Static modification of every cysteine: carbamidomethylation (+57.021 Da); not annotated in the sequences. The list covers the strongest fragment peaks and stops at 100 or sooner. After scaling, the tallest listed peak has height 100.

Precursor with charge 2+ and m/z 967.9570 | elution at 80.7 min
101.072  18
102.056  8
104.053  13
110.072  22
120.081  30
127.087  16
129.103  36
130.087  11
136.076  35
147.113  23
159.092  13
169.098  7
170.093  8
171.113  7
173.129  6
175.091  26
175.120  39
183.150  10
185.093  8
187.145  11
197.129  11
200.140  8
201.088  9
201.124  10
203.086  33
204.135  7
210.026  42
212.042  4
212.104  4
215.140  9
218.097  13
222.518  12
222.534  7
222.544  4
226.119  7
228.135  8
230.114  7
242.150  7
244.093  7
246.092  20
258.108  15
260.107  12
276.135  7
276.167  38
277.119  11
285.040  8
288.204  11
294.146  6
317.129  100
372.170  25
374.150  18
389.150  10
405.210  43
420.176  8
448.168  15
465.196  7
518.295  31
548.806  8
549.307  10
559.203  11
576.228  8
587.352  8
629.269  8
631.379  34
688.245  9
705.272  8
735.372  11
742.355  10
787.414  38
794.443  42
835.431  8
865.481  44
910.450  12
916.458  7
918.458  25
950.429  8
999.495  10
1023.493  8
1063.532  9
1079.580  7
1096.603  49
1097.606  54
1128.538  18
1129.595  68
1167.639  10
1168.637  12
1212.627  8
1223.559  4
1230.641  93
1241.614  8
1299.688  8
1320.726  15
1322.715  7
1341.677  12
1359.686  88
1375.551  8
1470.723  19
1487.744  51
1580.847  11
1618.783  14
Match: AMNMQETYTAYLIETR (confidence 0.99)
Theoretical neutral mass: 1933.8914 Da
Mass error: +4.2 ppm
Intensity explained: 55%
Source protein: Sorting nexin-4 (SNX4, O95219)
Protein's organism: Homo sapiens
Measured neutral mass: 1933.899 Da
Order not fixed by the main ion series: A1-M2, Y8-T9
Marked peaks:
  175.120 y1+ +R
  276.167 y2+ +T
  405.210 y3+ +E
  518.295 y4+ +I
  631.379 y5+ +L
  794.443 y6+ +Y
  865.481 y7+ +A
  1129.595 y9+ +YT
  1230.641 y10+ +T
  1359.686 y11+ +E
  1487.744 y12+ +Q
  1618.783 y13+ +M
  203.086 b2+ +AM
  317.129 b3+ +N
  448.168 b4+ +M
  576.228 b5+ +Q
  705.272 b6+ +E
  1212.627 y10-H2O+
  1341.677 y11-H2O+
  1470.723 y12-NH3+
  735.372 y12-H2O++
  559.203 b5-NH3+
  688.245 b6-NH3+
  175.091 a2+
  420.176 a4+
  218.097 int(MN-CO)
  230.114 int(QE-CO)
  246.092 int(MN)
  258.108 int(QE)
  260.107 int(MQ)
  374.150 int(NMQ)
  389.150 int(MQE)
  101.072 imm(Q)
  102.056 imm(E)
  104.053 imm(M)
  136.076 imm(Y)

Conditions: Sample source (organism): Homo sapiens. Sample conditions: material: bladder tissue; method: LC-MS/MS, Q Exactive HF. Precursor fragmentation: HCD.